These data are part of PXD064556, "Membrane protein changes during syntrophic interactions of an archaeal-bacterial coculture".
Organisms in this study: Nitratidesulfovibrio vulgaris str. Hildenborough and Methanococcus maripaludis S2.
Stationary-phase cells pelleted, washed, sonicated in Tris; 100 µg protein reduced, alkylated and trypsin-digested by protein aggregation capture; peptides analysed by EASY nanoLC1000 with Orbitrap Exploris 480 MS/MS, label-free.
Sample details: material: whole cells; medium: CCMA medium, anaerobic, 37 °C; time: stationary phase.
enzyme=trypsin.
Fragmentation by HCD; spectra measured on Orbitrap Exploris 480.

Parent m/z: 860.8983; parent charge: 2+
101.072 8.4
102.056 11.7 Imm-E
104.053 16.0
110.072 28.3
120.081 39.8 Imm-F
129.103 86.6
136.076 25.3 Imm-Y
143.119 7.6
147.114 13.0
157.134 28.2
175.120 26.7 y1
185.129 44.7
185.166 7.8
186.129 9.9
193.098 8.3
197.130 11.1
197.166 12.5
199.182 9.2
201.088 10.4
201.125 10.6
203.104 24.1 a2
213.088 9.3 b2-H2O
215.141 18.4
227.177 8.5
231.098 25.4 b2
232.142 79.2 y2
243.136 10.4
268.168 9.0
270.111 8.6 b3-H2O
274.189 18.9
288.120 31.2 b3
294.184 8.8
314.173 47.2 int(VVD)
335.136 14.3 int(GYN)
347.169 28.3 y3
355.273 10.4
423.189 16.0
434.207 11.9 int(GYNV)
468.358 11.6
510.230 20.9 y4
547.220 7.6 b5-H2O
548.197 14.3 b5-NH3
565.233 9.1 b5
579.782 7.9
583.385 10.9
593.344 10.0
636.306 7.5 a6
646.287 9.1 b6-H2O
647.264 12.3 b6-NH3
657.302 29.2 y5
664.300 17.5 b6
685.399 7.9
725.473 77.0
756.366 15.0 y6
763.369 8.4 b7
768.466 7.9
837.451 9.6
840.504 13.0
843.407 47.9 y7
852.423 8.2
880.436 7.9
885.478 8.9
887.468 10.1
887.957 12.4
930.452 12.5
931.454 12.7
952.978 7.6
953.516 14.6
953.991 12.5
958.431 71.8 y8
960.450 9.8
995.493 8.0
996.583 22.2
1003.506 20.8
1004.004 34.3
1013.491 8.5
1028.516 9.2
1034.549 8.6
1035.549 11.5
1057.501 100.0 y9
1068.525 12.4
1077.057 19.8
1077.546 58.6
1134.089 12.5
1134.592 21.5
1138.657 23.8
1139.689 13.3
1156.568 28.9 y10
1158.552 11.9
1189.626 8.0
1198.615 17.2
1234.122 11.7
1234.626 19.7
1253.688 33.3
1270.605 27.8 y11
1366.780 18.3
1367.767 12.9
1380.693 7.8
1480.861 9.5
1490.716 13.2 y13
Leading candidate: TEGYNVVDSVFYN(+0.98)GR
Reliability: 99%
Modified residues: deamidation on N13
Chemical formula: C76H109N19O27
Protein's organism: Nitratidesulfovibrio vulgaris
Observed mass: 1719.782 Da
Stretches of unproven order: T1-E2